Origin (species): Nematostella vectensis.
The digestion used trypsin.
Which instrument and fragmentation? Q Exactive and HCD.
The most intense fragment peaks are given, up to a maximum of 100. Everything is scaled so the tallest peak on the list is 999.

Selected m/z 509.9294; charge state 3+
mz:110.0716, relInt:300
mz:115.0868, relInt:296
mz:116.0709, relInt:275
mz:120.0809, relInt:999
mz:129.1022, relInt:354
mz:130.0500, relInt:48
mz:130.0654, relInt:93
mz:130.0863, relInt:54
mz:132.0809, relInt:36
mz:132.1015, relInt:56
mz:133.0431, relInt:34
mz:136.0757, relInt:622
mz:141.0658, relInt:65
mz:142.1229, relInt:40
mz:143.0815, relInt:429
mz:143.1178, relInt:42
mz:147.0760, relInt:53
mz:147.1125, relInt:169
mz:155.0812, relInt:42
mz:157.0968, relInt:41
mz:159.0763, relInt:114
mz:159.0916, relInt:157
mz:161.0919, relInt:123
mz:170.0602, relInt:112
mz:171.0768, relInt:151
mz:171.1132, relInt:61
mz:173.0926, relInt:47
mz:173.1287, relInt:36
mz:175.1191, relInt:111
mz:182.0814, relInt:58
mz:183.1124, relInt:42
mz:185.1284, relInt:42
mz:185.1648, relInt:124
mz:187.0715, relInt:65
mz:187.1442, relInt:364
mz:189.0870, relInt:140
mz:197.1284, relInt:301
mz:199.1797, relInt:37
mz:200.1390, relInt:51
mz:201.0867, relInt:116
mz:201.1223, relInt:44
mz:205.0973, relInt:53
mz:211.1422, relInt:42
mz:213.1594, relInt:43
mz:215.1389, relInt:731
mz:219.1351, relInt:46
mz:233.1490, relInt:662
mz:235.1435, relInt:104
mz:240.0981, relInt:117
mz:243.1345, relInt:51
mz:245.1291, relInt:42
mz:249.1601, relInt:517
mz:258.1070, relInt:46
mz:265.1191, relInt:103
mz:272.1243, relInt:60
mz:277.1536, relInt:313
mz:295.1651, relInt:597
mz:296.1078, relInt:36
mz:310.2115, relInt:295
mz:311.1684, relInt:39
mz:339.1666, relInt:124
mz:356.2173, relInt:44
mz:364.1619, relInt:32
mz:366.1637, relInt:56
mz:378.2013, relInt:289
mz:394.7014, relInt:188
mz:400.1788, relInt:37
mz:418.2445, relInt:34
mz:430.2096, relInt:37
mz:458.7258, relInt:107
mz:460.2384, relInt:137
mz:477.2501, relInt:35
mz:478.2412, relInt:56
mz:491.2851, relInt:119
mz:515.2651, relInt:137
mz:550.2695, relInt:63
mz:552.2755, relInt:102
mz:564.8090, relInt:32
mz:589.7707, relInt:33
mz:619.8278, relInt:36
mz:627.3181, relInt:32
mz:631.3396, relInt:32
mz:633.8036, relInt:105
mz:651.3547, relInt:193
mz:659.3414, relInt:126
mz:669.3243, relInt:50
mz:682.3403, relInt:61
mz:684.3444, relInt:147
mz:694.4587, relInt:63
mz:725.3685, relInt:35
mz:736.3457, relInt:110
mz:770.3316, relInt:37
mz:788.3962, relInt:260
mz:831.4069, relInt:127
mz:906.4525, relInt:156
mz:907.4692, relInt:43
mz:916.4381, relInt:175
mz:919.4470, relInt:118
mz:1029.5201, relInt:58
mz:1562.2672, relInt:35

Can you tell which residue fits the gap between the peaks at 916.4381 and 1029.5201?
Gap 113.0820: leucine or isoleucine (L/I), residue mass 113.0841.

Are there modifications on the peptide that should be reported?
None.

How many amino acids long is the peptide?
Length: 14 residues.

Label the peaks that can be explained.
ion	m/z
y1	147.1125
y6	788.3962
y6^2	394.7014
y7^2	430.2096
y8	916.4381
y8^2	458.7258
y9	1029.5201
y9^2	515.2651
y10^2	564.8090
b2	143.0815
b3	272.1243
b4	400.1788
y1-H2O	129.1022
y1-NH3	130.0863
y12-H2O^2	684.3444
b7-H2O	651.3547
b13-H2O^2	682.3403
a2	115.0868
Imm-H	110.0716
Imm-F	120.0809
Imm-W	159.0916

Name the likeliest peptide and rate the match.
AAEQVLGAGFNWHK
Estimated probability: 99%

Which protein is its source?
LIM zinc-binding domain-containing protein (NEMVEDRAFT_v1g214299, A7SLW0), residues 97 to 110.